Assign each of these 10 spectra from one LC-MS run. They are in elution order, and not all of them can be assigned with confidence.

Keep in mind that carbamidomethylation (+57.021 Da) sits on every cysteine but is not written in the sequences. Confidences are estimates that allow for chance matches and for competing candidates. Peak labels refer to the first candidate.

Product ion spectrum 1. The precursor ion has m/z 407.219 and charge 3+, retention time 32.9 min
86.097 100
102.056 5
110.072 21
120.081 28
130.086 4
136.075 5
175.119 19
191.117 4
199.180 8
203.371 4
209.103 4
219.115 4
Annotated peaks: imm(F) = 120.081, y1 = 175.119
Peptide: TTVTAFPGVGNR
Estimated probability: 45%

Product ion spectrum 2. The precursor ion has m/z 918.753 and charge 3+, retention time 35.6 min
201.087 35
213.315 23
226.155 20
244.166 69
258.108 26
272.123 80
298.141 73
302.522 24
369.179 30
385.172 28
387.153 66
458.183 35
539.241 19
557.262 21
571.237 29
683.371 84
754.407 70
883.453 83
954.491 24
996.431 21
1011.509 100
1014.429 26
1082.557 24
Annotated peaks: nothing assigned
Peptide: no peptide assigned
Several fragments fit a peptide of similar m/z: ADAEAPSAETAPAEASDSAGAEAPAEAAPK/3 at m/z 918.42, with y2 = 244.166, b3 = 258.108, b4 = 387.153, y7 = 683.371, y8 = 754.407, y9 = 883.453, y10 = 954.491, y11 = 1011.509

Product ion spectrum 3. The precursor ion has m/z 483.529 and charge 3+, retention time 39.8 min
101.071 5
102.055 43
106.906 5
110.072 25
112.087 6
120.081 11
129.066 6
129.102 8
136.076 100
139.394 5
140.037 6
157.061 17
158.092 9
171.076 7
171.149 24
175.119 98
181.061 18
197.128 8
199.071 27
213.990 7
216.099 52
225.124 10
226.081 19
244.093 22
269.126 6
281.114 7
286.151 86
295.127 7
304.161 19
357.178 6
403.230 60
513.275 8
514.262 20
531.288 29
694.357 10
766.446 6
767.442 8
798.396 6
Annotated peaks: nothing assigned
Peptide: no peptide assigned

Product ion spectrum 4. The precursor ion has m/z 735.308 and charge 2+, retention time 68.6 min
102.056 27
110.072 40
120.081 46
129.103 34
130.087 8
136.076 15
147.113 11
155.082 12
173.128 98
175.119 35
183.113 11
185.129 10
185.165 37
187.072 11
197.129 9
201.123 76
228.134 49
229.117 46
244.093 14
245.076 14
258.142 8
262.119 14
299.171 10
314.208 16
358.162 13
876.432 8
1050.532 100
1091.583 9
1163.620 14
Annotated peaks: nothing assigned
Peptide: unidentified

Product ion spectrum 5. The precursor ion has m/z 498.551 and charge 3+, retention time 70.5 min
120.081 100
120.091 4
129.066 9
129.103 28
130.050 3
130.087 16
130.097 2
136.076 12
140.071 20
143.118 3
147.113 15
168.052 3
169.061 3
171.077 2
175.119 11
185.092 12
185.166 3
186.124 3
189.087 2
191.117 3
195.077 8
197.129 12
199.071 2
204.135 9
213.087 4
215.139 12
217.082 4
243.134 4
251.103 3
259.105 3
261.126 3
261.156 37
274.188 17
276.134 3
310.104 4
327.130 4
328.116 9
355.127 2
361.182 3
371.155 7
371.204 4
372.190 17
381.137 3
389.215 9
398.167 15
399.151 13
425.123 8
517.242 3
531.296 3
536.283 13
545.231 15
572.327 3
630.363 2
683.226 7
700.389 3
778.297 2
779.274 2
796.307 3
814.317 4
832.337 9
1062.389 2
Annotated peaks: nothing assigned
Peptide: no reliable match

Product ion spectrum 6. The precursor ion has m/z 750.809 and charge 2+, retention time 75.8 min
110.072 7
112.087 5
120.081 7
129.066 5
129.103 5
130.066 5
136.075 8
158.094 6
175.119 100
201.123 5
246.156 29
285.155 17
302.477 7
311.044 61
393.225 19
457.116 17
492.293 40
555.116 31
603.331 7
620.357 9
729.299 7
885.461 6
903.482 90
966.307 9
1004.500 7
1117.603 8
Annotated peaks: imm(R-NH3) = 112.087, imm(F) = 120.081, y1-NH3 = 158.094, y1 = 175.119, y2 = 246.156, y3 = 393.225
Peptide: (+42.01)-M(+15.99)TENEDAQMFAR
Estimated probability: 20%
Next best: (+42.01)-MTENEDAQM(+15.99)FAR 15%
Same sequence; the site is what is uncertain.

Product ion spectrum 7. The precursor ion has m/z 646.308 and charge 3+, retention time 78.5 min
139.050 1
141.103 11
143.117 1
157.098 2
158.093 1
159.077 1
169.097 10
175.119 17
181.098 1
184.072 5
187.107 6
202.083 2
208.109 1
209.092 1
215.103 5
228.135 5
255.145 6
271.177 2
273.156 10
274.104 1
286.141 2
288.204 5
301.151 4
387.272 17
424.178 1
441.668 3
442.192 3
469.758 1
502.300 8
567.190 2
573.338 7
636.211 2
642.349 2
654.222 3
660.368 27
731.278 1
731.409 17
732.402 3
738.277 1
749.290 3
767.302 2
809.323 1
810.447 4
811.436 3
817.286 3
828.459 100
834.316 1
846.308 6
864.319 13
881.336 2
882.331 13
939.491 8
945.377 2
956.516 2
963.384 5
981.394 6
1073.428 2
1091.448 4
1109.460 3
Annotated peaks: nothing assigned
Peptide: no reliable match

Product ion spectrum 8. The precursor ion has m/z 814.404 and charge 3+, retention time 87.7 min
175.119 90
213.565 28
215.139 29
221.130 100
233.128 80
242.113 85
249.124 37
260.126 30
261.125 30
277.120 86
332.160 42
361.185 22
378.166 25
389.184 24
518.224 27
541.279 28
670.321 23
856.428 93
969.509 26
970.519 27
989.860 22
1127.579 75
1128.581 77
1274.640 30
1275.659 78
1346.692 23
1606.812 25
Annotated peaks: nothing assigned
Peptide: unidentified

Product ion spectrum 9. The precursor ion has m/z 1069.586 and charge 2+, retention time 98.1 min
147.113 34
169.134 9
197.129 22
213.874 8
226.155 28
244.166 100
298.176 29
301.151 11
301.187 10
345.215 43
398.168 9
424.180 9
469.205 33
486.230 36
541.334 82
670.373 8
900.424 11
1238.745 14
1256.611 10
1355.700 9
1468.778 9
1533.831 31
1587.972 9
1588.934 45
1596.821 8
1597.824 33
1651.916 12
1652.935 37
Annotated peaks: nothing assigned
Peptide: unassigned
Several fragments fit a peptide of similar m/z: KGDNAPM(+15.99)AVIELVLEPVTPK/2 at m/z 1069.08, with y1 = 147.113, y2 = 244.166, b3 = 301.151, y3 = 345.215, b5 = 486.230, y5 = 541.334, y6 = 670.373, b9 = 900.424, b15 = 1596.821

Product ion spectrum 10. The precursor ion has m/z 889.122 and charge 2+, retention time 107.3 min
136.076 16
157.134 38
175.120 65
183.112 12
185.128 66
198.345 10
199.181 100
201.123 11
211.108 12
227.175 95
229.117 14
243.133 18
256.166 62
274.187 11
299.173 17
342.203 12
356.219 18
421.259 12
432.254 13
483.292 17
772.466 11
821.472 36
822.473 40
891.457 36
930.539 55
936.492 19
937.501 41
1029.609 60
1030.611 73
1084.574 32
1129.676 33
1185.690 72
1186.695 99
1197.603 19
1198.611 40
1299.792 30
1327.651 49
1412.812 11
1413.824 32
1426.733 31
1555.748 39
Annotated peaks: nothing assigned
Peptide: no confident match

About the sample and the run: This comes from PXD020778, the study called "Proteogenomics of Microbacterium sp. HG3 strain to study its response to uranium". In terms of species, the sample is from Microbacterium sp. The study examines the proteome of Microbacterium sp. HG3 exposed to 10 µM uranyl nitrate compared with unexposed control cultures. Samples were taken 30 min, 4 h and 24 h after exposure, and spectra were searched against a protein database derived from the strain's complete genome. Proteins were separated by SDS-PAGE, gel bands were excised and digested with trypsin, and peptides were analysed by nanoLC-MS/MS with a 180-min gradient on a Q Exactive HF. Recorded for this sample: strain: HG3. Enzyme: trypsin. Mass spectrometer: Q Exactive HF.